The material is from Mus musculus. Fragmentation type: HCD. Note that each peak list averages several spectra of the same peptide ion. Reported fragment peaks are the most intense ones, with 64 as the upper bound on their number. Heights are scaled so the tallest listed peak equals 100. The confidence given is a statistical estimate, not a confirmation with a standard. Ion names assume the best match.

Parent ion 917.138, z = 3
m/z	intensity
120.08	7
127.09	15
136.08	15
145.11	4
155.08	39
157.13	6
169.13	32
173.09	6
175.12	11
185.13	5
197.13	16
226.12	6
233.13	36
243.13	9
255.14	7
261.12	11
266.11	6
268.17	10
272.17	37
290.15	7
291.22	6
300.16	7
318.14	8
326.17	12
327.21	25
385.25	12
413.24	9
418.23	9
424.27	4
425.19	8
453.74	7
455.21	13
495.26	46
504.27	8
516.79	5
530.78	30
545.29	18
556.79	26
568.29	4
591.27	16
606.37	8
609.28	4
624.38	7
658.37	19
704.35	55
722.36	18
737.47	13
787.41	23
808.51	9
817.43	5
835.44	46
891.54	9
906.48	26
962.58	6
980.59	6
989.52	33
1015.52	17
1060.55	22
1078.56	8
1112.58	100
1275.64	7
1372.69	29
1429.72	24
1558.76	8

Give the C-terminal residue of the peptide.
Arginine [R].

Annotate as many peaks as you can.
mz,ion
175.12,y1 +R
272.17,y2 +P
385.25,y3 +L
545.29,y4 +C[Carbamidomethyl]
658.37,y5 +I
787.41,y6 +E
1015.52,y8 +VE
1112.58,y9 +P
556.79,y9^2
1275.64,y10 +Y
1372.69,y11 +P
1429.72,y12 +G
1558.76,y13 +E
425.19,b2 +[iTRAQ4plex]-LS[Phospho]
609.28,b4 +PS
722.36,b5 +L
835.44,b6 +L
906.48,b7 +A
1078.56,b9 +TA
255.14,y2-NH3
327.21,b2-H3PO4
424.27,b3-H3PO4
591.27,b4-H2O
624.38,b5-H3PO4
704.35,b5-H2O
737.47,b6-H3PO4
817.43,b6-H2O
808.51,b7-H3PO4
989.52,b8-H2O
980.59,b9-H3PO4
1060.55,b9-H2O
127.09,int(GP-CO)
155.08,int(GP)
157.13,int(LA-CO)
169.13,int(PV-CO)
173.09,int(AT)
185.13,int(LA)
197.13,int(PV)
233.13,int(PY-CO)
243.13,int(LE)
261.12,int(PY)
300.16,int(LEG)
318.14,int(GPY)
326.17,int(PVE)
455.21,int(PVEE)
568.29,int(PVEEI)
136.08,imm. Y
145.11,tag ion

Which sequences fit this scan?
[iTRAQ4plex]-LS[Phospho]PSLLATALEGPYPVEEIC[Carbamidomethyl]LPR 99%

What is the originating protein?
Protein scribble homolog (Scrib, Q80U72), residues 973 to 995.

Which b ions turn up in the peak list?
b2, b4, b5, b6, b7 and b9.